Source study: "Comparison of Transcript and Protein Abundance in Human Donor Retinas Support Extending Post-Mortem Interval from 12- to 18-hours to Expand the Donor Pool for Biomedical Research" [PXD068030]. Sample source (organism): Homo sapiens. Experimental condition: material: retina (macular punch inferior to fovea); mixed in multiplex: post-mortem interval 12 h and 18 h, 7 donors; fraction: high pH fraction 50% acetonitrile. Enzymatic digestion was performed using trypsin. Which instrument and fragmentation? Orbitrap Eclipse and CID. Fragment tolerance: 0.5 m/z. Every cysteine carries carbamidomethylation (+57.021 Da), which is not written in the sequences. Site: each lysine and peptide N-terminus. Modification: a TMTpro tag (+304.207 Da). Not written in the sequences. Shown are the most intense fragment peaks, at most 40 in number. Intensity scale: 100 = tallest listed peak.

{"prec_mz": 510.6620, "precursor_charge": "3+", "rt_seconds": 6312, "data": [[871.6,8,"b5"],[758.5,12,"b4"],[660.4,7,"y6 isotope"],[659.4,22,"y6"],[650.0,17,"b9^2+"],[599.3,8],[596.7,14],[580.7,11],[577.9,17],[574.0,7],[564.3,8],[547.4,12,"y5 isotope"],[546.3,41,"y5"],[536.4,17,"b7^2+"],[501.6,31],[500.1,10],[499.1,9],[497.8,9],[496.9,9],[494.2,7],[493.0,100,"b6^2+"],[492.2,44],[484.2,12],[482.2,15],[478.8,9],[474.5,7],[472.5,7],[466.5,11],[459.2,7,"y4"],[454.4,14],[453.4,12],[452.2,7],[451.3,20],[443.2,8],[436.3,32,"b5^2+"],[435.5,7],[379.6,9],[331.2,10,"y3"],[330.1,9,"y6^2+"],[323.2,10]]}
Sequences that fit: {"LLLNLISQVGR": 0.99}
Mods: only the fixed ones; Calculated mass: 1528.9626 Da; Error: +1.1 ppm; Bond coverage: 6 of 10; Species: Homo sapiens; Neutral mass: 1528.964 Da; Order taken from the database: L1-N4, G10-R11